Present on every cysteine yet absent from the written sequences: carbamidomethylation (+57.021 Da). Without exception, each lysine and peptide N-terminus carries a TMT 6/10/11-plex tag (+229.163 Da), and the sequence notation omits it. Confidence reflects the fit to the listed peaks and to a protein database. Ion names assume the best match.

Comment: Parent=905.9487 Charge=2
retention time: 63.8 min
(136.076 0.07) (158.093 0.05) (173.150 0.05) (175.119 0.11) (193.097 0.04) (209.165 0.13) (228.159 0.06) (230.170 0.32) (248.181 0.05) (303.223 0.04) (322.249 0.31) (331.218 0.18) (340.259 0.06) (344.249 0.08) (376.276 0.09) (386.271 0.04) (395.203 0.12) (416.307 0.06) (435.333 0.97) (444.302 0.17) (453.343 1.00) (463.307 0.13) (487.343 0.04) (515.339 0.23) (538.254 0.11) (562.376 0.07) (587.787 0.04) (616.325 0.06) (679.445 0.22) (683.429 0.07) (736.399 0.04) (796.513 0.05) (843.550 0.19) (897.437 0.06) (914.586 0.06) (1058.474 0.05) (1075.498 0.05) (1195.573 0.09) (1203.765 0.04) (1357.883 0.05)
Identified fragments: y1 +R at 175.12, y3 +GY at 395.20, y6 +VIE at 736.40, y10 at 1195.57, b1 +R at 386.27, b3 +DD at 616.33, b7 at 1075.50, b7^2 at 538.25, b8^2 +V at 587.79, y1-17 at 158.09, b7-17 at 1058.47, precursor-17^2 at 897.44, immonium Y at 136.08, intact tag at 230.17
Likeliest peptide: RDDGSWEVIEGYR
Match probability: 0.99
Modifications: only the fixed ones
Organism: Mus musculus
Measured neutral mass: 1809.883 Da

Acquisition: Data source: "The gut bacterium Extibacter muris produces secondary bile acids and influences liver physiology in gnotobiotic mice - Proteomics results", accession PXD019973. The sample comes from Mus musculus. For digestion, trypsin was used. MS instrument: Q Exactive HF.